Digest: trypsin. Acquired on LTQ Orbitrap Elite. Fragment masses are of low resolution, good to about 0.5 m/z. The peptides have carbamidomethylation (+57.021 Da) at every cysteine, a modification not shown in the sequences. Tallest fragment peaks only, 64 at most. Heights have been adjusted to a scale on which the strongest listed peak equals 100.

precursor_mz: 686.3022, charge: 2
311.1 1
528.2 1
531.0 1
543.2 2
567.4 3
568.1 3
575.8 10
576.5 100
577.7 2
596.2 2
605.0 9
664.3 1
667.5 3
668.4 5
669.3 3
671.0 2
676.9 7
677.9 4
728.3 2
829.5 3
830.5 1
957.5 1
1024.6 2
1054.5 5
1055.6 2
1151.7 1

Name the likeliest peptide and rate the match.
YGPPQTCEQCK[+4.0251], confident, 99%

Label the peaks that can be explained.
567.4 y9-H2O^2; 568.1 y4; 576.5 y9^2; 605.0 y10^2; 829.5 y6; 830.5 y6 isotope; 1054.5 y8; 1055.6 y8 isotope

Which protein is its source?
Protein FAM76B (FAM76B, Q5HYJ3), residues 97 to 107.

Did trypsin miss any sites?
Zero missed sites.

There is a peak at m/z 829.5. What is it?
The peak at m/z 829.5 is the ion y6, which here means the last 6 residues (TCEQCK), charge 1+.

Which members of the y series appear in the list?
y4, y6, y8, y9 and y10.